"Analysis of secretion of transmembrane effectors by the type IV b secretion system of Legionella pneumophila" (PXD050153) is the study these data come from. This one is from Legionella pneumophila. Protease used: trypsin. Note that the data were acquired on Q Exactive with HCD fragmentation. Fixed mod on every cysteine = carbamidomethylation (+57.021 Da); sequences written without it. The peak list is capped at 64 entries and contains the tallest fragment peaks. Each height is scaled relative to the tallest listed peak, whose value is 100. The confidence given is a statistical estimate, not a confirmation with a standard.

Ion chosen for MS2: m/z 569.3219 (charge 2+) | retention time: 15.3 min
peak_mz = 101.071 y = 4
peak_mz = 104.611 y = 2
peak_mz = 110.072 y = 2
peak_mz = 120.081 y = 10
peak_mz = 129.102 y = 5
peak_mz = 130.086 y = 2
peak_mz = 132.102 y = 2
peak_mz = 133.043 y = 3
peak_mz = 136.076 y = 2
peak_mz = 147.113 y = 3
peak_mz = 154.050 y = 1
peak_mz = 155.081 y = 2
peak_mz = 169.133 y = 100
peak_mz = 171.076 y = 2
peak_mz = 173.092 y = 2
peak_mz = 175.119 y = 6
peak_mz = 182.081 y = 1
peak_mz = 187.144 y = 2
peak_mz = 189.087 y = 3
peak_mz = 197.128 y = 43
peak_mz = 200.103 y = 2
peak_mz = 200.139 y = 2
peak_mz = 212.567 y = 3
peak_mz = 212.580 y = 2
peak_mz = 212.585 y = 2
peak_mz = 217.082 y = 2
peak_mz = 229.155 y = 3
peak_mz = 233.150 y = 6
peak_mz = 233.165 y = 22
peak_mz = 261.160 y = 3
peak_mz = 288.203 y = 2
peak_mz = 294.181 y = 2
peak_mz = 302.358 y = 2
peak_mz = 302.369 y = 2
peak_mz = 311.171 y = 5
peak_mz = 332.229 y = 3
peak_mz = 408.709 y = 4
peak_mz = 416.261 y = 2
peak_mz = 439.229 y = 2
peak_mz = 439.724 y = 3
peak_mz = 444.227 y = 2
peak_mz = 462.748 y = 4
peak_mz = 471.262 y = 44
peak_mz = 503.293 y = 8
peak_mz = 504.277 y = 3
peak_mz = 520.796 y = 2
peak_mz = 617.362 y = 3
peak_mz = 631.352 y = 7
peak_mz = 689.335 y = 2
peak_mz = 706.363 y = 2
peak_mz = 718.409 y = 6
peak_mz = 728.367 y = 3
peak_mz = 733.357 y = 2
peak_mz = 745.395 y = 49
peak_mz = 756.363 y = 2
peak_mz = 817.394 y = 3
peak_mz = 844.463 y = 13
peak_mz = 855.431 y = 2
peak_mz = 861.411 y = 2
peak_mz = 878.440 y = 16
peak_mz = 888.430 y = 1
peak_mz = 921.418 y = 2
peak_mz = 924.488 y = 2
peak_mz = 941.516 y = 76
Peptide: PVPVNQSQLR
Chance of being right: 0.99
Precursor error: -0.8 ppm | Explained intensity: 71%
Marked peaks: {"Q immonium": 101.07, "a2": 169.13, "y1": 175.12, "b2": 197.13, "y2": 288.20, "b3": 294.18, "int(PVN)": 311.17, "y3": 416.26, "int(PVNQ)": 439.23, "y8-NH3(2+)": 462.75, "y8(2+)": 471.26, "y4": 503.29, "y9(2+)": 520.80, "y5": 631.35, "y6-NH3": 728.37, "y6": 745.40, "y7": 844.46, "y8-NH3": 924.49, "y8": 941.52}